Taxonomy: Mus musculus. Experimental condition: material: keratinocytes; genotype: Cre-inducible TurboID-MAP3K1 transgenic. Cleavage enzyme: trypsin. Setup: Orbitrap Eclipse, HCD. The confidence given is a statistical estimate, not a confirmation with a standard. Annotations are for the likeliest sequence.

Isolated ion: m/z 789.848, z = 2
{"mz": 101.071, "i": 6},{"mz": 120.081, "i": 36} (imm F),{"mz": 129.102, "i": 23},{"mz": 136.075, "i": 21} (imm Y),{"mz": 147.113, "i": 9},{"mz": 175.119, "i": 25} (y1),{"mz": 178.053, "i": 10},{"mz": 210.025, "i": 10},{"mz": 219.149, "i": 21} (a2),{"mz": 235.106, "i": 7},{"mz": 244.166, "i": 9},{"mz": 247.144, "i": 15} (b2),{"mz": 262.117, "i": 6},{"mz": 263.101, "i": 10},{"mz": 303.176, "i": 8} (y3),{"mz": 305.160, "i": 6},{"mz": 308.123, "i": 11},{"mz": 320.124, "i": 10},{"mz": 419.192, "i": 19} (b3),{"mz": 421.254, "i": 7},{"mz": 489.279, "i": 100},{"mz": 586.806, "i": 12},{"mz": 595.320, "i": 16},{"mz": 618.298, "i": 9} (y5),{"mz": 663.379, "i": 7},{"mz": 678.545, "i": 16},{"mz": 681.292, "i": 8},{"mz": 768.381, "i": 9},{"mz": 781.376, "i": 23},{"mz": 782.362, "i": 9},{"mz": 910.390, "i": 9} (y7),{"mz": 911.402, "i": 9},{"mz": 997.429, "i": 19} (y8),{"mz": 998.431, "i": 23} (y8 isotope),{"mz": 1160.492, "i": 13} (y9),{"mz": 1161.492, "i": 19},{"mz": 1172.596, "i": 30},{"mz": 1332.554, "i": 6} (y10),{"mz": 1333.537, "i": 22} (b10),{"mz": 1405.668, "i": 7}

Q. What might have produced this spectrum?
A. VFD[Carbamidomethyl]YSEYWEGAR 90%

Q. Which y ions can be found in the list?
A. y1, y3, y5, y7, y8, y9 and y10.

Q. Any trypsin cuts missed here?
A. None present.

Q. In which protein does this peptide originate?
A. Pyruvate carboxylase, mitochondrial (Pc, Q05920), residues 831 to 842; the same sequence is also encoded elsewhere (other genes: 1).